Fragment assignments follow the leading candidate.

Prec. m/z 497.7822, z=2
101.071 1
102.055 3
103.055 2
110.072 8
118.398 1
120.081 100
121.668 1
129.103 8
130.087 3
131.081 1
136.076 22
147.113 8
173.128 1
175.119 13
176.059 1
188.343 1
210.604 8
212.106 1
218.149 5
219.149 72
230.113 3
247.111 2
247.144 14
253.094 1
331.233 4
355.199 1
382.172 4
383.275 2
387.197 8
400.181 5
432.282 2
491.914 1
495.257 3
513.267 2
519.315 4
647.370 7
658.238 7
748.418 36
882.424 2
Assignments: 147.113 is y1, 218.149 is y2, 331.233 is y3, 432.282 is y4, 519.315 is y5, 647.370 is y7, 748.418 is y8, 247.144 is b2, 129.103 is y1-H2O, 130.087 is y1-NH3, 219.149 is a2, 230.113 is internal TGA, 120.081 is imm. F
What it could be:
- FVTGASTIAK, probability 99%
PTMs: none
Formula: C45H75N11O14
Calculated mass: 993.5495 Da
Mass error: +0.4 ppm
Intensity explained: 72%
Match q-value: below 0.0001

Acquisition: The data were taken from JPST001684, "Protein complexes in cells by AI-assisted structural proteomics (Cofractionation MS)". The origin of the sample is Bacillus subtilis subsp. subtilis str. 168. Experimental condition: strain: 168. The proteins were cleaved with trypsin. Acquisition instrument: Q Exactive.